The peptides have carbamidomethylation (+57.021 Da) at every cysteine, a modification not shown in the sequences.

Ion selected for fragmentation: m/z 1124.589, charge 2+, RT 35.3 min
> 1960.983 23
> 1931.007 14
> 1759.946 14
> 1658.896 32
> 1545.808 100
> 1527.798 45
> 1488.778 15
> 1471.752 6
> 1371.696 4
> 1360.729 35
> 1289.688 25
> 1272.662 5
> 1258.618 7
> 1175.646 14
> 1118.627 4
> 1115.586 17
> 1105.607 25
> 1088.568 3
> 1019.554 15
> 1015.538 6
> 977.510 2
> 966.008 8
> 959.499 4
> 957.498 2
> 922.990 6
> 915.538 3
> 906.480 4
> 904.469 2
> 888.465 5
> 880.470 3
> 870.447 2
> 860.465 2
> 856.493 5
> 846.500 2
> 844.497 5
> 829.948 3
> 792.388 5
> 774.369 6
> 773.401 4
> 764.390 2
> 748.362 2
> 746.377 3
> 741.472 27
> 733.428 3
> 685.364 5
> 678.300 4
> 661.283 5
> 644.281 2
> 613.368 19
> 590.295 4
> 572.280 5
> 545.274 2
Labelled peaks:
ion	m/z
b6-H2O	572.28
b6	590.30
y5	613.37
b7-H2O	685.36
y6	741.47
y14(2+)	773.40
y15(2+)	829.95
y7	856.49
a9	860.47
b9-H2O	870.45
y16(2+)	880.47
b9	888.47
y18-NH3(2+)	957.50
b10	959.50
y18(2+)	966.01
y19(2+)	1015.54
y8	1019.55
p-H2O(2+)	1115.59
y9	1118.63
y10	1175.65
y11-NH3	1272.66
y11	1289.69
y12	1360.73
y13-NH3	1471.75
y13	1488.78
y14-H2O	1527.80
y14	1545.81
y15	1658.90
y16	1759.95
y18	1931.01
b19	1960.98
Candidate: AFVGNTIGQANGVYDKPLDLR
Certainty: 90%
Modified residues: none
Explained intensity: 83%
Order not fixed by the main ion series: A1-F2, G4-N5, P17-D19, L20-R21

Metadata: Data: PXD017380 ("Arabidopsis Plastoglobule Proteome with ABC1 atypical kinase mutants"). Origin (species): Arabidopsis thaliana. Experimental condition: strain: Col-0; time: 2.5 weeks growth; medium: soil, 16 hour photoperiod. Digest: trypsin. Tandem mass spectra were obtained on Q Exactive.